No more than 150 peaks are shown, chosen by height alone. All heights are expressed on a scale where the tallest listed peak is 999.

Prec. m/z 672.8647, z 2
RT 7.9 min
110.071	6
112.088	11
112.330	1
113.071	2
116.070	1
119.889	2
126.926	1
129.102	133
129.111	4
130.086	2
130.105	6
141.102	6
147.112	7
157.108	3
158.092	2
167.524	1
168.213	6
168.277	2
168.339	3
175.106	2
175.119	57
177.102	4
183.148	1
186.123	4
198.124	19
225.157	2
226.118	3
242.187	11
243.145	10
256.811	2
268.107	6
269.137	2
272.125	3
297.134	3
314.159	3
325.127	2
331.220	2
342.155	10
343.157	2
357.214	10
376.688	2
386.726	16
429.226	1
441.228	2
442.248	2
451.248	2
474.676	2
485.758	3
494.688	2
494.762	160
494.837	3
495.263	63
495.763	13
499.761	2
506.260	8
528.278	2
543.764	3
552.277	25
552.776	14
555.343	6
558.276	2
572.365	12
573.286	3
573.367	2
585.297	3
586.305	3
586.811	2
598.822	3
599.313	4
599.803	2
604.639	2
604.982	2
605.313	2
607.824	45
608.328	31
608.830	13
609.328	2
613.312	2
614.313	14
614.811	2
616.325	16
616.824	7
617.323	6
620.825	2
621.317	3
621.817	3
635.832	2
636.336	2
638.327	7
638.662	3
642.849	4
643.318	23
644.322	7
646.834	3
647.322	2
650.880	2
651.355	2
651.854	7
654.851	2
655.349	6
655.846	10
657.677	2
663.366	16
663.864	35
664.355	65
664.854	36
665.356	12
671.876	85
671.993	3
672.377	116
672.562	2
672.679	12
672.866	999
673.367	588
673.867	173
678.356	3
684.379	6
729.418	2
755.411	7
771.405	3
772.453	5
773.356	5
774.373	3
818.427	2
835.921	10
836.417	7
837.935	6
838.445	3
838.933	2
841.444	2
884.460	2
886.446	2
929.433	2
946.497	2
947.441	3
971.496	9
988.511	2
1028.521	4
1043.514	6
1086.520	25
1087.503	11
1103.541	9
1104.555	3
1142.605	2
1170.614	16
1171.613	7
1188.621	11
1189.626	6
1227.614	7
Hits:
1. LKDSEAELQRR	99%
Elemental formula: C55H97N19O20
Calculated mass: 1343.7157 Da
Bonds covered: 9 of 10
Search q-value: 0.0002
Protein match: Septin-7 (SEPTIN7, Q16181)
Precursor neutral mass: 1343.715 Da
Residues the ladder does not order: A6-E7
Peak assignments:
ion	m/z
precursor^2	672.866
precursor^2 isotope	673.367
precursor^2 2nd isotope	673.867
y8^2	494.762
precursor-NH3^2	664.355
y8^2 isotope	495.263
y1	175.119
precursor-NH3^2 isotope	664.854
precursor-H2O^2	663.864
y9-NH3	1086.520
y9^2	552.277
y6^2	386.726
b10	1170.614
y10^2	616.325
y9^2 isotope	552.776
y8^2 2nd isotope	495.763
precursor-NH3^2 2nd isotope	665.356
y4	572.365
immonium R-NH3	112.088
b2	242.187
b3	357.214
y9	1103.541
y8-NH3	971.496
y10^2 isotope	616.824
y6-NH3	755.411
b10 isotope	1171.613
y10^2 2nd isotope	617.323
y4-NH3	555.343
y5-NH3	684.379
b7	773.356
y6	772.453
y9-NH3^2	543.764
y8-H2O^2	485.758
y1-H2O	157.108
b5	573.286
y1-NH3	158.092
y8	988.511
b8	886.446
y4 isotope	573.367
y7^2	451.248
y7-NH3	884.460
y3-NH3	442.248
b2-NH3	225.157
y2	331.220

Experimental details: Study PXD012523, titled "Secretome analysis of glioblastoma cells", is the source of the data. The sample analysed here came from Homo sapiens. The sample: strain: LN308 glioblastoma cell line; material: conditioned medium (secretome); medium: serum-free DMEM; extract: ethanol-precipitated proteins, tryptic digest. Digestion enzyme: trypsin. Precursors were fragmented using HCD; instrument: Q Exactive.